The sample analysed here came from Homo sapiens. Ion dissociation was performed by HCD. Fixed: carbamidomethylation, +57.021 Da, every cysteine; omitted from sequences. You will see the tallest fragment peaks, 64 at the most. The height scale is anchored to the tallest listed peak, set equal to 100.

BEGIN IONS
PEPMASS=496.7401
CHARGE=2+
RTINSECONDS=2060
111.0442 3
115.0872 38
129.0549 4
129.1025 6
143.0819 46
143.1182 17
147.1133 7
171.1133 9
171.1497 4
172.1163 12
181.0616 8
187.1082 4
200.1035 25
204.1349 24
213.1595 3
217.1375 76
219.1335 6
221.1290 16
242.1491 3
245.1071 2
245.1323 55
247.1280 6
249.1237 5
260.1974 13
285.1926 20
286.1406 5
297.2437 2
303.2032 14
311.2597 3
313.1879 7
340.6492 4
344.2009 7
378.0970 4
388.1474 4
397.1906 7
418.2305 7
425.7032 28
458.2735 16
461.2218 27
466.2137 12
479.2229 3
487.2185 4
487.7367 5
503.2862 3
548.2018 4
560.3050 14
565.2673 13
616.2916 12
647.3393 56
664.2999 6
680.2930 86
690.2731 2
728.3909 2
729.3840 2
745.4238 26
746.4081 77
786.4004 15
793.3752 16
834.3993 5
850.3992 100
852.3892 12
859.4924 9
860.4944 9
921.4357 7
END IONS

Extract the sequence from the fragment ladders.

The precursor at m/z 496.7401, charge 2+, has a neutral mass of 991.466 Da.

Series: y; read from: C-terminus; start: water plus a proton (19.018):
y1 147.1133: +128.0955 = K
y2 204.1349: +57.0216 = G
y3 303.2032: +99.0683 = V
y4 418.2305: +115.0273 = D
y5 565.2673: +147.0368 = M(+15.99)
y6 680.2930: +115.0257 = D
y7 793.3752: +113.0822 = L/I
y8 850.3992: +57.0240 = G
y9 921.4357: +71.0365 = A
MH+ exceeds the last y ion by 71.04, corresponding to A

Take a proton (1.007) as the start and read the b series from the N-terminus:
b2 143.0819: +142.0746 = maybe A + A
b3 200.1035: +57.0216 = G
b4 313.1879: +113.0844 = L/I
b? 690.2731: +377.0852 = a gap that this step does not resolve
Step from the final b ion to the whole peptide (MH+ - H2O): 284.19 = a gap that may be K + R (this step gives no order)

Peptide match AAGLDM[+15.9949]DVGK; calc. mass 991.464 Da. Telling L from I takes more than these masses.

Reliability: almost certain, 99%
Matched peaks:
m/z 115.09: a2
m/z 129.10: y1-H2O
m/z 143.08: b2
m/z 143.12: GL-CO internal
m/z 147.11: y1
m/z 171.11: GL internal
m/z 187.11: y2-NH3
m/z 200.10: b3
m/z 204.13: y2
m/z 242.15: AGL internal
m/z 285.19: y3-H2O
m/z 286.14: GLD internal
m/z 303.20: y3
m/z 313.19: b4
m/z 340.65: y6 2+
m/z 378.10: DM[+15.9949]D internal
m/z 397.19: y7 2+
m/z 418.23: y4
m/z 425.70: y8 2+
m/z 461.22: y9 2+
m/z 487.74: precursor-H2O 2+
m/z 565.27: y5
m/z 616.29: y6-CH4SO
m/z 680.29: y6
m/z 690.27: b7
m/z 729.38: y7-CH4SO
m/z 786.40: y8-CH4SO
m/z 793.38: y7
m/z 850.40: y8
m/z 921.44: y9